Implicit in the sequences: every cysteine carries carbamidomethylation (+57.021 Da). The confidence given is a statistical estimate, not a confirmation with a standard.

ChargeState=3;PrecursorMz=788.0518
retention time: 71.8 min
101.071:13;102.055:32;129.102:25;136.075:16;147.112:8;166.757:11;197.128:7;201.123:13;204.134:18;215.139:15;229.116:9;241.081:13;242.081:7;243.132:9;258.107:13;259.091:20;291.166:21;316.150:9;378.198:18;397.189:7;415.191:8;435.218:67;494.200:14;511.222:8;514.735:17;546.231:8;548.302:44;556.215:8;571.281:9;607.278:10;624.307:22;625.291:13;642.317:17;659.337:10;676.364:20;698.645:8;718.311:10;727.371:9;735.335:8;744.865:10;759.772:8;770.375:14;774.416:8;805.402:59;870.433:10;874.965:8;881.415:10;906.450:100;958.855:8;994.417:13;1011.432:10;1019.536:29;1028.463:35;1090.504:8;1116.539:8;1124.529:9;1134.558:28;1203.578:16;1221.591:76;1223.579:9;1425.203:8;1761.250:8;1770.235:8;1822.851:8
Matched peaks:
147.112	y1
204.134	y2
291.166	y3
378.198	y4
435.218	y5
548.302	y6
676.364	y7
805.402	y8
906.450	y9
1019.536	y10
1134.558	y11
1221.591	y12
415.191	b3
642.317	b5
770.375	b6
1028.463	b8
514.735	b8++
571.281	b9++
129.102	y1-H2O
659.337	y7-NH3
1116.539	y11-H2O
1203.578	y12-H2O
511.222	b4-H2O
624.307	b5-H2O
625.291	b5-NH3
881.415	b7-H2O
1011.432	b8-NH3
1124.529	b9-NH3
197.128	int LT-H2O
201.123	int IS
215.139	int LT
229.116	int DL
241.081	int EE-H2O
243.132	int EI
258.107	int QE
259.091	int EE
316.150	int ISD
101.071	immonium Q
102.055	immonium E
Candidate sequences:
  (carb)-ENKNLQEEISDLTEQLGSSGK [near certain]
Chemical formula: C96H160N28O41
Precursor mass error: +1.7 ppm
Explained intensity: 79%
Backbone bonds with an ion: 16 of 20
Taxon: Homo sapiens

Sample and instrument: Organism: Homo sapiens. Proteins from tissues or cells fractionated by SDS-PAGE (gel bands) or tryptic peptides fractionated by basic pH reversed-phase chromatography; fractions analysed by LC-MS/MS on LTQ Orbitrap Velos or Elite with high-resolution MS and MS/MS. Sample conditions: clinical group: histologically normal; time: adult; material: esophagus; extract: SDS-PAGE gel protein fractionation; method: gel fractionation, LTQ Orbitrap Velos; fraction: 21. The sample was digested using trypsin. Tandem mass spectra were obtained by HCD.